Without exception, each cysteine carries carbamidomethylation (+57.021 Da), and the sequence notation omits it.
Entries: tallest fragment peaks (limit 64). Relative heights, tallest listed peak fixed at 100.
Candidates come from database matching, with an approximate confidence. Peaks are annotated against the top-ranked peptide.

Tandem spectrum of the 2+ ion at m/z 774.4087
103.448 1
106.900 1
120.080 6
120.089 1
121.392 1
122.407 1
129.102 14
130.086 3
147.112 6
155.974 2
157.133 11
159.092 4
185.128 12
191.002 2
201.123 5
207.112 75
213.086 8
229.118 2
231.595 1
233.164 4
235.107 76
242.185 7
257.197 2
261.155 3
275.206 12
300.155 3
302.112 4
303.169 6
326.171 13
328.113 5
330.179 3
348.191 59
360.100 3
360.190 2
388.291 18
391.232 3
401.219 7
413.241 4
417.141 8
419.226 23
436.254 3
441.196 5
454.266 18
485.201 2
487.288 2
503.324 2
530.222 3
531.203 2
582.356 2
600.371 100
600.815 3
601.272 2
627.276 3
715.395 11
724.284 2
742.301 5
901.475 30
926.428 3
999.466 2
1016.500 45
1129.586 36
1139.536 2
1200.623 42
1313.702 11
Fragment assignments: 600.37 -> y5, 235.11 -> b2, 207.11 -> a2, 348.19 -> b3, 1016.50 -> y8, 1200.62 -> y10, 1129.59 -> y9, 901.48 -> y7, 419.23 -> b4, 388.29 -> y3, 454.27 -> internal-PDLK, 129.10 -> y1-H2O, 326.17 -> internal-PDL, 185.13 -> internal-LA, 275.21 -> y2, 1313.70 -> y11, 157.13 -> internal-LA-CO, 715.40 -> y6, 213.09 -> internal-DP, 417.14 -> internal-DWD, 401.22 -> b4-H2O, 242.19 -> internal-LK, 120.08 -> immonium F, 147.11 -> y1, 328.11 -> internal-DPD, 441.20 -> internal-DPDL, 201.12 -> internal-LD-CO, 413.24 -> internal-LALD, 302.11 -> internal-DW, 159.09 -> immonium W, 330.18 -> b3-H2O, 130.09 -> y1-NH3, 530.22 -> internal-LDWD, 391.23 -> a4, 300.16 -> internal-ALD, 600.82 -> y10 2+, 582.36 -> y5-H2O, 257.20 -> y2-H2O, 999.47 -> y8-NH3, 229.12 -> internal-LD
Candidate peptides:
1) SFLALDWDPDLKK: 99%
PTMs: none
Molecular formula: C73H110N16O21
Matched intensity: 93%
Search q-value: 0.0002
Stretches of unproven order: S1-F2, P9-D10

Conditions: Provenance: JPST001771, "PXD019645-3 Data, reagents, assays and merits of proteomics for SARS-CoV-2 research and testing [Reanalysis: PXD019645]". Conditions of this sample: material: cells. Peptides were produced with trypsin as the protease. Spectrometer: Orbitrap Fusion Lumos.